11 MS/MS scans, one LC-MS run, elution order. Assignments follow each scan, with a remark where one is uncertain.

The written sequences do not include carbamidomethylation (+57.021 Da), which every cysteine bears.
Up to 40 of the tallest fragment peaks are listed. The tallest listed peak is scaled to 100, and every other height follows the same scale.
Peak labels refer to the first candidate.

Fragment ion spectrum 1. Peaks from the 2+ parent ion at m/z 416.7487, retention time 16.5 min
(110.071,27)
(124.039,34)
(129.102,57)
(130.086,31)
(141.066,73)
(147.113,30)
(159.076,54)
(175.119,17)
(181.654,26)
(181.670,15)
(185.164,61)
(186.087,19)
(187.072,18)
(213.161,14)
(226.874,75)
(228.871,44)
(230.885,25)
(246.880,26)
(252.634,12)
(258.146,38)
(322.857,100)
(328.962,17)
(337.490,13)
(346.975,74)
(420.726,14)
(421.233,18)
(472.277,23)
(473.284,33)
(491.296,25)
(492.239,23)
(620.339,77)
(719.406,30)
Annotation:
y1 +K 147.11
y4 +TSR 491.30
y5 +E 620.34
y6 +V 719.41
b2 +LV 213.16
y1-H2O 129.10
y1-NH3 130.09
y4-H2O 473.28
a2 185.16
Best candidate: LVETSRK (confidence 0.85)
Molecular formula: C35H65N11O12
Error: +1.7 ppm
Bond coverage: 4 of 6
Taxon: Mycobacterium tuberculosis

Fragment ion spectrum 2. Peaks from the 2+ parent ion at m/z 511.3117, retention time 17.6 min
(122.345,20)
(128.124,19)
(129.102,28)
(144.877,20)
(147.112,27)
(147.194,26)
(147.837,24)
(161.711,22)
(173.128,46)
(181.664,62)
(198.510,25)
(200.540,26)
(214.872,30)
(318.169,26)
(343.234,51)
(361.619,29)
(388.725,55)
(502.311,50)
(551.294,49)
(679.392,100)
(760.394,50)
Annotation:
y1 +K 147.11
y3 +PV 343.23
b5 551.29
b6 +K 679.39
b7²⁺ +P 388.73
y1-H2O 129.10
precursor-H2O²⁺ 502.31
Best candidate: RPAPEKPVK (confidence 0.70)

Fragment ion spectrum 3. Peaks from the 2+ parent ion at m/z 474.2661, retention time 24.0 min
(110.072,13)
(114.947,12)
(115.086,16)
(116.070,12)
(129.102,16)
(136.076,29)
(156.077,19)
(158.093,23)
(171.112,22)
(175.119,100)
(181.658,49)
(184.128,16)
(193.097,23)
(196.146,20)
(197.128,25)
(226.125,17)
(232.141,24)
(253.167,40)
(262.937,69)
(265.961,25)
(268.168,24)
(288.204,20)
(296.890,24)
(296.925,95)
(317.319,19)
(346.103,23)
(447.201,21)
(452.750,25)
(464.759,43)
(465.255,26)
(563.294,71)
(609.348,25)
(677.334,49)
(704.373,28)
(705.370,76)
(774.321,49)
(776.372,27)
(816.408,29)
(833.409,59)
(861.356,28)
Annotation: none made
Best candidate: no reliable match

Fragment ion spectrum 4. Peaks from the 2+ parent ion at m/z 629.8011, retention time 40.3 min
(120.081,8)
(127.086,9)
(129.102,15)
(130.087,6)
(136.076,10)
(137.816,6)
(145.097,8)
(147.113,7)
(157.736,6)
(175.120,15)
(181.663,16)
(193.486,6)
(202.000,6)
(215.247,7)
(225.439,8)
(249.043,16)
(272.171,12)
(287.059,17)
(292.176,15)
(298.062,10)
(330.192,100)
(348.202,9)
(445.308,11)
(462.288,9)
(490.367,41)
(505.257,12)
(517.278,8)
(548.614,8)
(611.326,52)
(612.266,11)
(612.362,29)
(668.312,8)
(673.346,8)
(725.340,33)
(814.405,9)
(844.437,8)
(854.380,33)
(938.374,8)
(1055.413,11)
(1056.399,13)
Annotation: none made
Best candidate: unassigned

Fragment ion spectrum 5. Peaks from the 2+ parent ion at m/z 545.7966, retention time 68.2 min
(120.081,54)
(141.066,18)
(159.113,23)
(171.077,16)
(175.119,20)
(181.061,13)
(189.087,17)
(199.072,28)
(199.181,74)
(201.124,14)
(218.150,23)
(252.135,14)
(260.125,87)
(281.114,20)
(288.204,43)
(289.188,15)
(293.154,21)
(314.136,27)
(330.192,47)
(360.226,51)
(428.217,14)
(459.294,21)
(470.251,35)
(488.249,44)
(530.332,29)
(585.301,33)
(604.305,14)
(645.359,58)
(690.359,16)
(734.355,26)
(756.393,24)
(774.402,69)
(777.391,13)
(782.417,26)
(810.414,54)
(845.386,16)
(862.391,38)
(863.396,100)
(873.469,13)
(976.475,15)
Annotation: none made
Best candidate: no confident match
Several fragments fit a peptide of similar m/z: ESVEDAVAAAK (2+, m/z 545.27): y2 218.15, y3 289.19, y4 360.23, y5 459.29, y6 530.33, y7 645.36, y8 774.40, y9 873.47

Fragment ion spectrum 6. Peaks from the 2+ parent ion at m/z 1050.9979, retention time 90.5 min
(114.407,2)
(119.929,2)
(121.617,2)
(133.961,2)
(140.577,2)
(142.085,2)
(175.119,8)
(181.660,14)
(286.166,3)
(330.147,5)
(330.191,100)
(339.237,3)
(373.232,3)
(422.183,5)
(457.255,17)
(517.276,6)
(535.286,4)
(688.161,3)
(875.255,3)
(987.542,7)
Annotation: none made
Best candidate: unknown

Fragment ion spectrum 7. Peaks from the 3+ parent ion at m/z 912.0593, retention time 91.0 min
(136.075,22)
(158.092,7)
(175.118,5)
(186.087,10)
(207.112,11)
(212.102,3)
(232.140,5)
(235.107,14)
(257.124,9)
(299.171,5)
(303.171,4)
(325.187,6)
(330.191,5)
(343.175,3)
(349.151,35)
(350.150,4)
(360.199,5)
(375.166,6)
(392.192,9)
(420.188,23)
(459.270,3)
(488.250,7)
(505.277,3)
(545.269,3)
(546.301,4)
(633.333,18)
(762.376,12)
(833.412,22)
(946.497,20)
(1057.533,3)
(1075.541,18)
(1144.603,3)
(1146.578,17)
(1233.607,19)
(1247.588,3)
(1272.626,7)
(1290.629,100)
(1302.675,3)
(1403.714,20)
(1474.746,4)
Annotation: none made
Best candidate: no confident match
Several fragments fit a peptide of similar m/z: YANAIGSAELAESSVQGR (2+, m/z 911.95): y1 175.12, y2 232.14, b2 235.11, b3 349.15, y3 360.20, b4 420.19, y4 459.27, y5 546.30, y6 633.33, y7 762.38, y8 833.41, y9 946.50, y10 1075.54, y11 1146.58, y12 1233.61, y13 1290.63, y14 1403.71, y15 1474.75

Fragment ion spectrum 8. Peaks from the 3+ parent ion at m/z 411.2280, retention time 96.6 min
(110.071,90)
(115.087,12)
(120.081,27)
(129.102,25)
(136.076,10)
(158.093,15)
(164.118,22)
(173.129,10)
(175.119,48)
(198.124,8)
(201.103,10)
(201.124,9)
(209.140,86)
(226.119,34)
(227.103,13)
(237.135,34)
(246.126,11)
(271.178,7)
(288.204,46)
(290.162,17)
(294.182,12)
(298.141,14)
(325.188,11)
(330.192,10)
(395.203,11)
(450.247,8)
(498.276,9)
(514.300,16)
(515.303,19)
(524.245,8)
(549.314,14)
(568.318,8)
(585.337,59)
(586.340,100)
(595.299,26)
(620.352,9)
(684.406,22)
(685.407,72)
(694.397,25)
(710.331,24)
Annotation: none made
Best candidate: none found

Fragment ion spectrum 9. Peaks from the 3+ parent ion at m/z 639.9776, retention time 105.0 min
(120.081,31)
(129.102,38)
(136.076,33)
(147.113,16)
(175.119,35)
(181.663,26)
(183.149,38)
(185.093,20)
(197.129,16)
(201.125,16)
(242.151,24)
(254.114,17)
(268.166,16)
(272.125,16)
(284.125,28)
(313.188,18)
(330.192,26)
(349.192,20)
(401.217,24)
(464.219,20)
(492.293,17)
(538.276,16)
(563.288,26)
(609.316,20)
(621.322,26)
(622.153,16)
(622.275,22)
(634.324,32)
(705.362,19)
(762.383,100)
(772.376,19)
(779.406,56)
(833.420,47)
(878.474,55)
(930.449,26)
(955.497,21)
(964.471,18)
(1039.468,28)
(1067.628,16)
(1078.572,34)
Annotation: none made
Best candidate: not identified
Several fragments fit a peptide of similar m/z: AGLAAADTGLNMAGAAVDMAK (3+, m/z 640.32): y1 147.11, b3 242.15, b4 313.19, y3 349.19, y4 464.22, y5 563.29, y6 634.32, y7 705.36, y8 762.38, y9 833.42

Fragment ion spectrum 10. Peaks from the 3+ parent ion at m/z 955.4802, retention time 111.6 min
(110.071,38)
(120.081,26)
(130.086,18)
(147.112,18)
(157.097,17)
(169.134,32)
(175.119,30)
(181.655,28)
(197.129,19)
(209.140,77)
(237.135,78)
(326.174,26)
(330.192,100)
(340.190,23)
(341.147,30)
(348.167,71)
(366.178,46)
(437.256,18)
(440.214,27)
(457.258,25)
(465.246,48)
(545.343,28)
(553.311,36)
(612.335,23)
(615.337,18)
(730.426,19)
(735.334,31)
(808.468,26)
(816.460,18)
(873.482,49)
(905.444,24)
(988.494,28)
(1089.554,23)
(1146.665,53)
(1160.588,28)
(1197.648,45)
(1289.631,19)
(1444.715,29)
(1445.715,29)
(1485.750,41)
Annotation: none made
Best candidate: not identified
Several fragments fit a peptide of similar m/z: IMTGAPVPTGATAIVPVEATDGGVDSVAIR (3+, m/z 955.84): y1 175.12, y5 545.34, y8 816.46, y9 873.48, y11 1089.55, y12 1160.59, y13 1289.63, y15 1485.75

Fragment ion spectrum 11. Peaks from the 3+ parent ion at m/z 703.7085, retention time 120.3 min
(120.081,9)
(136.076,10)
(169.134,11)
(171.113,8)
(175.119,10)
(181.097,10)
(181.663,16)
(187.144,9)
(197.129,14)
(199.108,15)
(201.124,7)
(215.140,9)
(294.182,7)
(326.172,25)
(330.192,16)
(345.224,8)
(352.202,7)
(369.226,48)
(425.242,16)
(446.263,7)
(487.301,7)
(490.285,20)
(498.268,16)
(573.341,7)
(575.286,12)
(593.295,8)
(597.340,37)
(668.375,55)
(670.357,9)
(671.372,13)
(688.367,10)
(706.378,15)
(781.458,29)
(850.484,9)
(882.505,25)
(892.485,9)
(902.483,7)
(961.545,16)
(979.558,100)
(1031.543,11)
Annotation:
y1 +R 175.12
y3 +AV 345.22
y5 +LD 573.34
y10 1031.54
y13²⁺ +TSR 688.37
a2 201.12
immonium Y 136.08
Best candidate: [Acetyl]-VSVYGSVTSRRASGSLDAVR (confidence 0.60)
Probable co-eluting peptide: LTSYGALPVEVPTIAVEPPR (3+, m/z 703.72): b2 215.14, y3 369.23, y4 498.27, b6 593.30, y6 668.38, b7 706.38, y7 781.46, y8 882.51, y9 979.56

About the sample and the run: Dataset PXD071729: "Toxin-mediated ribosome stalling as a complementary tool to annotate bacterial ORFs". Sample origin: Mycobacterium tuberculosis H37Rv. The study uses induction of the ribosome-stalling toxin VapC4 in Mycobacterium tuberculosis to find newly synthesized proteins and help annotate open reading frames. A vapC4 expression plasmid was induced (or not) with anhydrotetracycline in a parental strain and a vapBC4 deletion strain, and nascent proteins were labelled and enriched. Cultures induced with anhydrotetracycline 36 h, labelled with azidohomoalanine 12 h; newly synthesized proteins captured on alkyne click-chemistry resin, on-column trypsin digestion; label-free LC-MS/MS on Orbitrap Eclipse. The peptides result from digestion with trypsin. The peptides were measured on Orbitrap Eclipse.